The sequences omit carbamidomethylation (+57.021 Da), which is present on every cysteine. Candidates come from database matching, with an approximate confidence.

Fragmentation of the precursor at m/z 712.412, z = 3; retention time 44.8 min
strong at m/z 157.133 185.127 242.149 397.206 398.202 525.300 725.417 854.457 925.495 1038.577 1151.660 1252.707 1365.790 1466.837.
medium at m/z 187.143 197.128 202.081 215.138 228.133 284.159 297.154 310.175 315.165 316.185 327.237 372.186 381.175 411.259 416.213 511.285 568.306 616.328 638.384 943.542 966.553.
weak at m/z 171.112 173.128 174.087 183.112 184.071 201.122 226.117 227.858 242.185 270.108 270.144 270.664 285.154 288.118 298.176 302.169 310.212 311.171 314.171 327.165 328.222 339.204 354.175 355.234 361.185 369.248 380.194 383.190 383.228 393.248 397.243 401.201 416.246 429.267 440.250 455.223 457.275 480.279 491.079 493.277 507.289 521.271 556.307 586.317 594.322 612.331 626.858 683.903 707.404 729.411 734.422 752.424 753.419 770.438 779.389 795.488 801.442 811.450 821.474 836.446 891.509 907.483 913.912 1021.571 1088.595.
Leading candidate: LAGINSLTITLLAESLKSYK [99%]
Mods: none | Monoisotopic mass: 2134.2249 Da | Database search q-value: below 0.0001 | Protein: Lipid/polyisoprenoid-binding YceI-like domain-containing protein (Fjoh_1781, A5FJ05) | Position in protein: 66-85 | Organism: Flavobacterium johnsoniae
Explained peaks:
- 157.133: a2
- 171.112: internal-GI
- 173.128: internal-SL-CO
- 174.087: internal-NS-CO
- 183.112: internal-SL-H2O
- 184.071: internal-NS-H2O
- 185.127: b2
- 187.143: internal-LT-CO
- 197.128: internal-LT-H2O
- 201.122: internal-SL
- 202.081: internal-NS
- 215.138: internal-LT
- 228.133: internal-IN
- 242.149: b3
- 242.185: internal-LK
- 270.108: internal-AES-H2O
- 284.159: internal-SLT-H2O
- 285.154: internal-GIN
- 288.118: internal-AES
- 297.154: internal-INS-H2O
- 298.176: internal-TIT-H2O
- 302.169: internal-SLT
- 310.175: y2
- 310.212: internal-LTI-H2O
- 314.171: internal-LAE
- 315.165: internal-INS
- 316.185: internal-TIT
- 327.237: a4
- 328.222: internal-LTI
- 355.234: b4
- 372.186: internal-GINS
- 397.206: y3
- 401.201: internal-LAES
- 416.213: internal-NSLT
- 416.246: internal-SLKS
- 429.267: internal-LTIT
- 507.289: y4-H2O
- 525.300: y4
- 556.307: b6
- 626.858: y11++
- 638.384: y5
- 707.404: y6-H2O
- 725.417: y6
- 752.424: b8-H2O
- 770.438: b8
- 836.446: y7-H2O
- 854.457: y7
- 907.483: y8-H2O
- 925.495: y8
- 966.553: b10-H2O
- 1038.577: y9
- 1151.660: y10
- 1252.707: y11
- 1365.790: y12
- 1466.837: y13

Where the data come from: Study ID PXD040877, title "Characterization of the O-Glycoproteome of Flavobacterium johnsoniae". In terms of species, the sample is from Flavobacterium johnsoniae UW101. Digested with trypsin. MS instrument: Orbitrap Fusion Lumos.